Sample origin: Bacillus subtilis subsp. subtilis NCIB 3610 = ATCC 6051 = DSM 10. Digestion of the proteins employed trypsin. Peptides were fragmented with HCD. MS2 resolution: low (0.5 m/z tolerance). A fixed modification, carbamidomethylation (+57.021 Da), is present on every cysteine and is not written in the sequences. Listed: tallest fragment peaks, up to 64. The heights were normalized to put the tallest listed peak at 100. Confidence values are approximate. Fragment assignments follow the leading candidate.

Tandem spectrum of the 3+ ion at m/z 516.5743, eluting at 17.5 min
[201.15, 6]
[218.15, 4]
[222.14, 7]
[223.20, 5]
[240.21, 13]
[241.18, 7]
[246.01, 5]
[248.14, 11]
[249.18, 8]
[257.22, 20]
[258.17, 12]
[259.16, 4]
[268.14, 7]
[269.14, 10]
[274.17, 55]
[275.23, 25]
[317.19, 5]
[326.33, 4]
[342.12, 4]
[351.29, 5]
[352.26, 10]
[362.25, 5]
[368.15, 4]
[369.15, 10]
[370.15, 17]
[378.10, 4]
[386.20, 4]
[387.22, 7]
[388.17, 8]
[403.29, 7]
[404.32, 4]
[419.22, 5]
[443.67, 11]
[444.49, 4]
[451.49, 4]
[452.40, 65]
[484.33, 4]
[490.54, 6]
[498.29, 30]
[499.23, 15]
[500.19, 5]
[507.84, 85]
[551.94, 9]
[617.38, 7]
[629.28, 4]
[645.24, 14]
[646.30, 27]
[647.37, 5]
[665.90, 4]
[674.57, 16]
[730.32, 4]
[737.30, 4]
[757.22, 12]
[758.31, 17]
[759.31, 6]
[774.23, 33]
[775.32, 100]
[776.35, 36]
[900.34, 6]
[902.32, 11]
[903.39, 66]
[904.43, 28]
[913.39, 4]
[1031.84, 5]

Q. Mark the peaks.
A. y6 (737.30), y6^2 (369.15), y7 +Y (900.34), y9^2 +AM (551.94), y10^2 +M (617.38), y11^2 +N (674.57), b2 +AE (201.15), y2-18 (257.22)

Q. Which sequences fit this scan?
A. AENMAMYSTHHKK
Probability correct: 0.99
Other possibilities: none in contention

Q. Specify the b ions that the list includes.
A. b2.

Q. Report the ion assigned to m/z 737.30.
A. m/z 737.30 is y6: the last 6 residues (STHHKK), charge 1+.